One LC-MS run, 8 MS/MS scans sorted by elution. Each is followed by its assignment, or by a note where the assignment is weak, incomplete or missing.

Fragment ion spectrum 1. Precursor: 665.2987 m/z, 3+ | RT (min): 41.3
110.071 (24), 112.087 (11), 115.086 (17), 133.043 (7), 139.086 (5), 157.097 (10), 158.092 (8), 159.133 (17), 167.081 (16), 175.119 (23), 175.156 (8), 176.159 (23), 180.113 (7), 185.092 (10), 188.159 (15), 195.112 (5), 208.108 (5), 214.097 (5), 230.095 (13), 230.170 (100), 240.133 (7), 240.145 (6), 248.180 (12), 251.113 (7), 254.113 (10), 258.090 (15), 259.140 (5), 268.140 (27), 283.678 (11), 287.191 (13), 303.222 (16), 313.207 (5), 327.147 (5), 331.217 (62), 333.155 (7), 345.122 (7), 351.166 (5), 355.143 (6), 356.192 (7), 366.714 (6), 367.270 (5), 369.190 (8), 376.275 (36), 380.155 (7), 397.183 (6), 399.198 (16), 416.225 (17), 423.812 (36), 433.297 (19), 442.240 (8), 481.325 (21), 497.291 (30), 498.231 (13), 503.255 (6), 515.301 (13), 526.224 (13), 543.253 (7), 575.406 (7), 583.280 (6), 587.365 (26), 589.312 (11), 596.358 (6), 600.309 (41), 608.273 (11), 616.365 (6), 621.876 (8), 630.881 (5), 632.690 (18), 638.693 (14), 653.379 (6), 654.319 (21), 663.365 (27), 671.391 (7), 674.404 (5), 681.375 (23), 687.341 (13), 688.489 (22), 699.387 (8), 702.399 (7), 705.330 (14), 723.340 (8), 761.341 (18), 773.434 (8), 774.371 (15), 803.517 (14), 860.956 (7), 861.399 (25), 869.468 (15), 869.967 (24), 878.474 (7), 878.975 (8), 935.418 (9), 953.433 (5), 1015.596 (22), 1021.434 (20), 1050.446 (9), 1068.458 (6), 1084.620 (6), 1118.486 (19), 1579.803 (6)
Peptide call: [TMT6plex]-TPSPS[Phospho]PPC[Carbamidomethyl]SSSPSPSGR
ID confidence: moderate
Could also be: [TMT6plex]-TPS[Phospho]PSPPC[Carbamidomethyl]SSSPSPSGR (very weak)
Taxon: Homo sapiens
Peaks accounted for for the leading candidate: {"immonium R-NH3": 112.087, "immonium C(cam)": 133.043, "y1-NH3": 158.092, "y1": 175.119, "intact tag": 230.170, "a1": 303.222, "b1": 331.217, "PC[Carbamidomethyl]S internal": 345.122, "PPC[Carbamidomethyl] internal": 355.143, "y4-NH3": 399.198, "y4": 416.225, "b3-H2O": 497.291, "y5": 503.255, "b3": 515.301, "y6-NH3": 583.280, "y6": 600.309, "y12(2+)": 608.273, "b5-H3PO4": 681.375, "y7": 687.341, "b5-H2O": 761.341, "y8": 774.371, "y9": 861.399, "y10": 1021.434, "y11": 1118.486}

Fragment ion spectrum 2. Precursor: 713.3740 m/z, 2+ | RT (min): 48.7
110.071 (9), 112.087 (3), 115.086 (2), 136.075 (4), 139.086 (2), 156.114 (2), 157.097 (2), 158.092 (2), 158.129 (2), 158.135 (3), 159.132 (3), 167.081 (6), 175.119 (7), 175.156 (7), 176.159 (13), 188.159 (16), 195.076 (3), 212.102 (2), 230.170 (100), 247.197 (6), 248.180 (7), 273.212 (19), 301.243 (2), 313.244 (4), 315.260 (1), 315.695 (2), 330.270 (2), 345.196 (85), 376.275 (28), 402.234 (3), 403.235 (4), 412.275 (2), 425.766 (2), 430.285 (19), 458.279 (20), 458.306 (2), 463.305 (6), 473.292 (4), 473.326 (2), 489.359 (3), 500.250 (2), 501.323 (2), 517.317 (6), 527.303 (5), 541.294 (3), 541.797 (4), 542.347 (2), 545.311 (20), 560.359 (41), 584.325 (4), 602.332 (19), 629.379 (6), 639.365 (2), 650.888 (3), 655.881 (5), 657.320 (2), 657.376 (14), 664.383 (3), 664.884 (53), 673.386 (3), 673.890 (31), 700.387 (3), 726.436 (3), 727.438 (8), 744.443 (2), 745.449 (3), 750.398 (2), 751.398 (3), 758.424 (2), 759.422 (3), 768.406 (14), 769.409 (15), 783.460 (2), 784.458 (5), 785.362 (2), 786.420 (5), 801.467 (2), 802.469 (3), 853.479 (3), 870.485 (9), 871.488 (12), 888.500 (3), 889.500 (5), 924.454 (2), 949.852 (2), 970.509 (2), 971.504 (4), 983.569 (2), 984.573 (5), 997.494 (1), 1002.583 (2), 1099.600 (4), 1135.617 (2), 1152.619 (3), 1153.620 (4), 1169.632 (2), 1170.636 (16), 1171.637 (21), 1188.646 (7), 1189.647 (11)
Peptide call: [TMT6plex]-DISGPS[Phospho]PSK[TMT6plex]
ID confidence: very strong
Could also be: none found
Elemental formula: C53[13C]8H103N12[15N]2O22P; Explained intensity: 47%; Taxon: Homo sapiens
Peaks accounted for: {"intact tag": 230.170, "b1": 345.196, "y1": 376.275, "a2": 430.285, "b2": 458.279, "y2": 463.305, "a3": 517.317, "b3-H2O": 527.303, "y3-H2O": 542.347, "b3": 545.311, "y3": 560.359, "b4-H2O": 584.325, "b4": 602.332, "y4-H3PO4": 629.379, "parent-H3PO4(2+)": 664.383, "y5-H3PO4": 726.436, "b6-H3PO4": 768.406, "y6-H3PO4": 783.460, "y7-H3PO4": 870.485, "y8-H3PO4": 983.569}

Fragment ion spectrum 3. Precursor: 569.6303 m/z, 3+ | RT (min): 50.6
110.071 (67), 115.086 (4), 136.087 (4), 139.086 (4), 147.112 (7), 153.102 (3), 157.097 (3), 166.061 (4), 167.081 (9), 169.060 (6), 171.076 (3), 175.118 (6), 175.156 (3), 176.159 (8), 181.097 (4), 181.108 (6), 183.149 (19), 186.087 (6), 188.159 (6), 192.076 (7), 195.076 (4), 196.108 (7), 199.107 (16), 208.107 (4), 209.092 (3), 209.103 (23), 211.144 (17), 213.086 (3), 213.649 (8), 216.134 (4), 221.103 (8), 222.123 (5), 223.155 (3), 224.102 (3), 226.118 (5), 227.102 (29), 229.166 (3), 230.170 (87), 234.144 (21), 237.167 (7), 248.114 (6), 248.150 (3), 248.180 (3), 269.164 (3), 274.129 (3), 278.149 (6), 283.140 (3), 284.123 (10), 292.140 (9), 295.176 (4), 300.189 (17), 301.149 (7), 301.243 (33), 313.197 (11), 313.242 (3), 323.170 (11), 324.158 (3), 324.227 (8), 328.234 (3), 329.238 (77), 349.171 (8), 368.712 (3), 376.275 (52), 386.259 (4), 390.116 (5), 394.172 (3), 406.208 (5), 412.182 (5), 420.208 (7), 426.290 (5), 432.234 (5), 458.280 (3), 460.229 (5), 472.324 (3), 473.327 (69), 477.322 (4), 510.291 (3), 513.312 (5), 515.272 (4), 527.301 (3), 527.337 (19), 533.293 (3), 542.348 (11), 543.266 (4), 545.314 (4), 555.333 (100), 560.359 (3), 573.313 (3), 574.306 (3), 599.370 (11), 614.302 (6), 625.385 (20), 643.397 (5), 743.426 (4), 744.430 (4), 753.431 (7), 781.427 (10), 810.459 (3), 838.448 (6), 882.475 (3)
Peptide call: [TMT6plex]-VPEPEGQT[Phospho]SPK[TMT6plex]
ID confidence: weak
Could also be: [TMT6plex]-VPEPEGQTS[Phospho]PK[TMT6plex] (very weak)
Taxon: Homo sapiens
Peaks accounted for for the leading candidate: {"intact tag": 230.170, "y2(2+)": 237.167, "PEG internal": 284.123, "a1": 301.243, "b1": 329.238, "y1": 376.275, "PEGQ internal": 412.182, "b2": 426.290, "y2": 473.327, "a3": 527.337, "y3-H2O": 542.348, "b3": 555.333, "y3": 560.359, "y4-H3PO4": 643.397, "a5": 753.431, "b5": 781.427, "a6": 810.459, "b6": 838.448}

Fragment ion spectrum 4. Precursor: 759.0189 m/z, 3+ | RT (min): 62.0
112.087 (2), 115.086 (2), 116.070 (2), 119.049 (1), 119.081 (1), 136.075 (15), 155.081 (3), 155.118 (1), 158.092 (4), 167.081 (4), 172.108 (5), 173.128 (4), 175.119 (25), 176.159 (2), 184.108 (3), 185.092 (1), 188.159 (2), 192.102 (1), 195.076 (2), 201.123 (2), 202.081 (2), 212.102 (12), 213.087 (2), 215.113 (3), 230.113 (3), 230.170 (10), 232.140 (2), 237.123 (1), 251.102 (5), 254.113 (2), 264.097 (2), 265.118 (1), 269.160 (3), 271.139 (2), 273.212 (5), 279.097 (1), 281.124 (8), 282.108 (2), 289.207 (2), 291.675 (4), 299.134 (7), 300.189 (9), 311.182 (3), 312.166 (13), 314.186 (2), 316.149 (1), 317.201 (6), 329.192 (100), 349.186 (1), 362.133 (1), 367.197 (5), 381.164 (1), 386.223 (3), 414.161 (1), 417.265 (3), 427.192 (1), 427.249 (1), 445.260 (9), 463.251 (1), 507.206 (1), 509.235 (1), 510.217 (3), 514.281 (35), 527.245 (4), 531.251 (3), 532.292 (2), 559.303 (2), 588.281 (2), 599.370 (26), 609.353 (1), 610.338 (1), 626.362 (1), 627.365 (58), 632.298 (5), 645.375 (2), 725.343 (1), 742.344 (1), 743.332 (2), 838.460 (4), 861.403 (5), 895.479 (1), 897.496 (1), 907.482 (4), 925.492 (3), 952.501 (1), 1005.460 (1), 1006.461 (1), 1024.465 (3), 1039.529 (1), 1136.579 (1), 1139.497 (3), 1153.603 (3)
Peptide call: [TMT6plex]-SQS[Phospho]LPNSLDYTQTSDPGR
ID confidence: strong
Could also be: [TMT6plex]-SQSLPNS[Phospho]LDYTQTSDPGR (very weak)
Elemental formula: C89[13C]4H149N25[15N]O38P; Explained intensity: 76%; Taxon: Homo sapiens
Peaks accounted for for the leading candidate: {"immonium R-NH3": 112.087, "immonium Y": 136.075, "PG internal": 155.081, "y1-NH3": 158.092, "SL-CO internal": 173.128, "y1": 175.119, "PN-CO internal": 184.108, "DP-CO internal": 185.092, "SL internal": 201.123, "NS internal": 202.081, "PN internal": 212.102, "DP internal": 213.087, "y2-NH3": 215.113, "TQ internal": 230.113, "intact tag": 230.170, "y2": 232.140, "YT-CO internal": 237.123, "DY-CO internal": 251.102, "YT internal": 265.118, "DY internal": 279.097, "PNS-H2O internal": 281.124, "a1": 289.207, "PNS internal": 299.134, "y3-H2O": 311.182, "y3-NH3": 312.166, "SLD internal": 316.149, "b1": 317.201, "y3": 329.192, "a2": 417.265, "y4-NH3": 427.192, "b2-H2O": 427.249, "b2": 445.260, "b3-H3PO4": 514.281, "PNSLD internal": 527.245, "y5": 531.251, "b4-H3PO4": 627.365, "y6": 632.298, "b4": 725.343, "y7-H2O": 742.344, "y7-NH3": 743.332, "b6-H3PO4": 838.460, "y8": 861.403, "b7-H3PO4": 925.492, "b7-H2O": 1005.460, "b7-H2O 13C": 1006.461, "y9": 1024.465, "y10": 1139.497, "b9-H3PO4": 1153.603}

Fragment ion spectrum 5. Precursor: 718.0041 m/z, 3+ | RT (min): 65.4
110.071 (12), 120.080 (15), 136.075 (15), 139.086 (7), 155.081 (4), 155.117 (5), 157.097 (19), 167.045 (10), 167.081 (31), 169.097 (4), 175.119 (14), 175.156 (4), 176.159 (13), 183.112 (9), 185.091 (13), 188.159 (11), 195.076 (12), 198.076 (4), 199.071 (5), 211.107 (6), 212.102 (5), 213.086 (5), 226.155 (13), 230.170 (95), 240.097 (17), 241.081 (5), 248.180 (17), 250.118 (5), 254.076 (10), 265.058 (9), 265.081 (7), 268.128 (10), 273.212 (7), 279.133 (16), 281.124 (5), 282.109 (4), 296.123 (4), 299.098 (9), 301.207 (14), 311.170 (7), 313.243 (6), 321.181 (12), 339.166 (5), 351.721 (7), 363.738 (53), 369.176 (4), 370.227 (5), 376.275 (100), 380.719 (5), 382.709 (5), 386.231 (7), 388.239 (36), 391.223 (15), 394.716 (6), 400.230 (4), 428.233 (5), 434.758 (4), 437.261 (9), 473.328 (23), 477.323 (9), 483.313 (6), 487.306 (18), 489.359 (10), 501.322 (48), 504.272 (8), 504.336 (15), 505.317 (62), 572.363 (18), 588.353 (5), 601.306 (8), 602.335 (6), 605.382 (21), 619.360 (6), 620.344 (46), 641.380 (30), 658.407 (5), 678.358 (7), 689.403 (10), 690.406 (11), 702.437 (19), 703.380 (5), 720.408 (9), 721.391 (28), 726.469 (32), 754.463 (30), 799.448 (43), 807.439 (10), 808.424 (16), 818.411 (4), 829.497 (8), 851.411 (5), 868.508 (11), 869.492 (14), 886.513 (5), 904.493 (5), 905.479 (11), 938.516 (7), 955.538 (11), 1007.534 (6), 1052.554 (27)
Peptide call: [TMT6plex]-ASLAS[Phospho]LDS[Phospho]NPSTNEK[TMT6plex]
ID confidence: very strong
Could also be: none found
Elemental formula: C78[13C]8H146N20[15N]2O37P2; Explained intensity: 38%; Taxon: Homo sapiens
Peaks accounted for: {"intact tag": 230.170, "a1": 273.212, "b1": 301.207, "b2-H2O": 370.227, "y1": 376.275, "b2": 388.239, "a3": 473.328, "b3-H2O": 483.313, "y2-H2O": 487.306, "b3": 501.322, "y2": 505.317, "b4": 572.363, "y3-NH3": 602.335, "y3": 619.360, "b5-H3PO4": 641.380, "y4-NH3": 703.380, "y4": 720.408, "b6-H3PO4": 754.463, "y5": 807.439, "b7-H3PO4": 869.492, "y6": 904.493}

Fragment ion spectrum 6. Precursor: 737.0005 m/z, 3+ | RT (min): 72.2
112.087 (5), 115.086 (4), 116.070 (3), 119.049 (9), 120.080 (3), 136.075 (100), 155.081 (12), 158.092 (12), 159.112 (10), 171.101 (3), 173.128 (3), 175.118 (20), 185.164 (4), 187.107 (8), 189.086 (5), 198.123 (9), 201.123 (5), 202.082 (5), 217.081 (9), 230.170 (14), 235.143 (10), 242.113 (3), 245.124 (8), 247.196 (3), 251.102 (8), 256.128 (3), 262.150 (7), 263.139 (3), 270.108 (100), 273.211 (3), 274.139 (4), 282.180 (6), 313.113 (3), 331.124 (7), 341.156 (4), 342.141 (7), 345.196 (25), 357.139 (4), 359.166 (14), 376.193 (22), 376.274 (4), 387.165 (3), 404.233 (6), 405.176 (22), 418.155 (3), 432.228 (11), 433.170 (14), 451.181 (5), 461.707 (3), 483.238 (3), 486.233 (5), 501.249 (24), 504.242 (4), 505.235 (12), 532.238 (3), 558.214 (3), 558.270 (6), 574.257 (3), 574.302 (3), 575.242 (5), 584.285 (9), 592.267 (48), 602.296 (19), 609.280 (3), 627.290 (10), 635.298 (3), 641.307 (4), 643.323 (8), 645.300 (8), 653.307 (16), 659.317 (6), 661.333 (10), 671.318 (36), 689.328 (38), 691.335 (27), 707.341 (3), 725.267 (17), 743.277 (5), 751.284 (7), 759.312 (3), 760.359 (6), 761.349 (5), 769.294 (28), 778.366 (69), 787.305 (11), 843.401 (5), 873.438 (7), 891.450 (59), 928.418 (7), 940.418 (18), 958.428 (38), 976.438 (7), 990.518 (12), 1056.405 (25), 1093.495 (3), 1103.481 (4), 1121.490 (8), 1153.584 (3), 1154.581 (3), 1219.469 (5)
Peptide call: [TMT6plex]-DSS[Phospho]TSPGDYVLSVSENSR
ID confidence: moderate
Could also be: [TMT6plex]-DSSTS[Phospho]PGDYVLSVSENSR (very weak); [TMT6plex]-DSST[Phospho]SPGDYVLSVSENSR (very weak)
Taxon: Homo sapiens
Peaks accounted for for the leading candidate: {"immonium R-NH3": 112.087, "immonium Y": 136.075, "PG internal": 155.081, "y1-NH3": 158.092, "SV-CO internal": 159.112, "LS-CO internal": 173.128, "y1": 175.118, "SV internal": 187.107, "TS internal": 189.086, "LS internal": 201.123, "NS internal": 202.082, "SE internal": 217.081, "intact tag": 230.170, "YV-CO internal": 235.143, "SPG internal": 242.113, "y2-NH3": 245.124, "SVS-H2O internal": 256.128, "y2": 262.150, "YV internal": 263.139, "PGD internal": 270.108, "SVS internal": 274.139, "SEN-H2O internal": 313.113, "SEN internal": 331.124, "b1": 345.196, "SPGD internal": 357.139, "y3-NH3": 359.166, "y3": 376.193, "a2": 404.233, "SENS internal": 418.155, "b2": 432.228, "PGDY internal": 433.170, "b3-H3PO4": 501.249, "y4": 505.235, "PGDYV internal": 532.238, "y5-H2O": 574.257, "y5-NH3": 575.242, "y5": 592.267, "b4-H3PO4": 602.296, "b5-H3PO4": 689.328, "y6": 691.335, "a5": 759.312, "y7-H2O": 760.359, "b5-H2O": 769.294, "y7": 778.366, "b5": 787.305, "b7-H3PO4": 843.401, "y8-H2O": 873.438, "y8": 891.450, "b8-H3PO4": 958.428, "y9": 990.518, "b8": 1056.405, "b9-H3PO4": 1121.490, "y10": 1153.584, "y10 13C": 1154.581, "b9": 1219.469}

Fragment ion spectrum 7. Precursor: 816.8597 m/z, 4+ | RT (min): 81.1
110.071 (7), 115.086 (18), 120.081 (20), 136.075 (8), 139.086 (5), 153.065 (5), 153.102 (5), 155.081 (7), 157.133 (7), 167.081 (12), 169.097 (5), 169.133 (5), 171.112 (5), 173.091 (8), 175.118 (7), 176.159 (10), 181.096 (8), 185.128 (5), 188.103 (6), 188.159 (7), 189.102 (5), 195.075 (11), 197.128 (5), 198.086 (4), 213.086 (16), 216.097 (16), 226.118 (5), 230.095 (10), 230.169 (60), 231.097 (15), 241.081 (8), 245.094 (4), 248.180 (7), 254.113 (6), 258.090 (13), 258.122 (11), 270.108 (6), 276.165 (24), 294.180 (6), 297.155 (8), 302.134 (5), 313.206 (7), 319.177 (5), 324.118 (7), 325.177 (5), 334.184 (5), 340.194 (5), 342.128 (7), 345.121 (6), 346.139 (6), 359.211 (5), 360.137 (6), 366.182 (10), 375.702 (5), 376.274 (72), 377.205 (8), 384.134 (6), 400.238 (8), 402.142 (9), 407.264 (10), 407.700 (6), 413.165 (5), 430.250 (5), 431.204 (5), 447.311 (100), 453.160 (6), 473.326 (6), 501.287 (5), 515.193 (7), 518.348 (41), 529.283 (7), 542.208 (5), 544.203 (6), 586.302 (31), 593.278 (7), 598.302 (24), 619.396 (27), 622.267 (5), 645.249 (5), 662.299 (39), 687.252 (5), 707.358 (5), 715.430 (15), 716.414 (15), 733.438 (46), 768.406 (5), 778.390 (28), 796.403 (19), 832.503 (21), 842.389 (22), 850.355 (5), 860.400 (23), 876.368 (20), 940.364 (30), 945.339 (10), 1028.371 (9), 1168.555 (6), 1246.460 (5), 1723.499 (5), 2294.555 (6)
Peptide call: [TMT6plex]-M[Oxidation]SES[Phospho]PTPC[Carbamidomethyl]S[Phospho]GSSFEETEALVNTAAK[TMT6plex]
ID confidence: very weak
Could also be: [TMT6plex]-M[Oxidation]SES[Phospho]PTPC[Carbamidomethyl]SGS[Phospho]SFEETEALVNTAAK[TMT6plex] (very weak); [TMT6plex]-M[Oxidation]SES[Phospho]PTPC[Carbamidomethyl]SGSS[Phospho]FEETEALVNTAAK[TMT6plex] (very weak); [TMT6plex]-M[Oxidation]SES[Phospho]PTPC[Carbamidomethyl]SGSSFEET[Phospho]EALVNTAAK[TMT6plex] (very weak)
Peaks accounted for for the leading candidate: {"immonium F": 120.081, "intact tag": 230.169, "TEA internal": 302.134, "EET-H2O internal": 342.128, "EET internal": 360.137, "y1": 376.274, "b1": 377.205, "b2-CH4SO": 400.238, "y2": 447.311, "y3": 518.348, "b3-CH4SO": 529.283, "b3": 593.278, "y4": 619.396, "b4-H3PO4": 662.299, "y5-H2O": 715.430, "y5-NH3": 716.414, "y5": 733.438, "y6": 832.503, "b6-H3PO4": 860.400, "b6-H2O": 940.364}

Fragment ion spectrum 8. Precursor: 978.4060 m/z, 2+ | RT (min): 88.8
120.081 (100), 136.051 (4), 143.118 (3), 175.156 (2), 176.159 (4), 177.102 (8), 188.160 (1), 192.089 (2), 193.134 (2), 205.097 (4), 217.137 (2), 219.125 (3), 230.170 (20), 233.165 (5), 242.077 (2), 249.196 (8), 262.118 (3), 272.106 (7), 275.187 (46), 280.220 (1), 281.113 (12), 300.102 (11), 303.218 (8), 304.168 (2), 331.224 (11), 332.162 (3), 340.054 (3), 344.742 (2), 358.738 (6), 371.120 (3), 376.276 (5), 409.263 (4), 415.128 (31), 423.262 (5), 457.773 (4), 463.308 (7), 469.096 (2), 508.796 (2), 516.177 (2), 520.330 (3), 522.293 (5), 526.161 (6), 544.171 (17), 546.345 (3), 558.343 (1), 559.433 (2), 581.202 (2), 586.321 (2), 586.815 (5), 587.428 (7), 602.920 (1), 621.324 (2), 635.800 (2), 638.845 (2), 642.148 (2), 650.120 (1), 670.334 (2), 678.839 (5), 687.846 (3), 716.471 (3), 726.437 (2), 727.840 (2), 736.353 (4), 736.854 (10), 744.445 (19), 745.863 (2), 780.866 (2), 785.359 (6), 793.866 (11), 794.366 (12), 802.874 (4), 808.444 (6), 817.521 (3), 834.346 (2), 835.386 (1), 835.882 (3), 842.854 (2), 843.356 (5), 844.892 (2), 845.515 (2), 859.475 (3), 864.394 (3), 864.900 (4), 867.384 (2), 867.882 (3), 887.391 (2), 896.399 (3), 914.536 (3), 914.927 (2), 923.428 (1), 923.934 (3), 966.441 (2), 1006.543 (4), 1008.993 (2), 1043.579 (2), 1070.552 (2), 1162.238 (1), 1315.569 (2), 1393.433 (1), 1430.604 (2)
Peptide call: [Acetyl]-MS[Phospho]GDEMIFDPTM[Oxidation]SK[TMT6plex]
ID confidence: very strong
Could also be: none found
Elemental formula: C76[13C]4H128N16[15N]O31PS3; Explained intensity: 41%; Taxon: Homo sapiens
Peaks accounted for: {"immonium F": 120.081, "intact tag": 230.170, "b3-H3PO4": 300.102, "S[Phospho]GD internal": 340.054, "y1": 376.276, "b4-H3PO4": 415.128, "y2": 463.308, "S[Phospho]GDE internal": 469.096, "b5-H3PO4": 544.171, "y3-CH4SO": 546.345, "b5": 642.148, "y5-CH4SO": 744.445, "y5": 808.444, "y6-CH4SO": 859.475, "y7-CH4SO": 1006.543}

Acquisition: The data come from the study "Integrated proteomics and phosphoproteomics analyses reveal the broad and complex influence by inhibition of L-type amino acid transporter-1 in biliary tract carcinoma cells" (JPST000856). Taxonomy: Homo sapiens. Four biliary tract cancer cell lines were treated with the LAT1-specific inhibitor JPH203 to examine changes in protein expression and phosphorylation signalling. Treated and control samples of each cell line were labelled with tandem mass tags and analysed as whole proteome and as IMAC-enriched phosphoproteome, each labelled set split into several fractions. Sample details: strain: KKU-100; material: biliary tract cancer cells; extract: IMAC phosphopeptide enrichment. The sample was digested using trypsin. Data were collected on Q Exactive.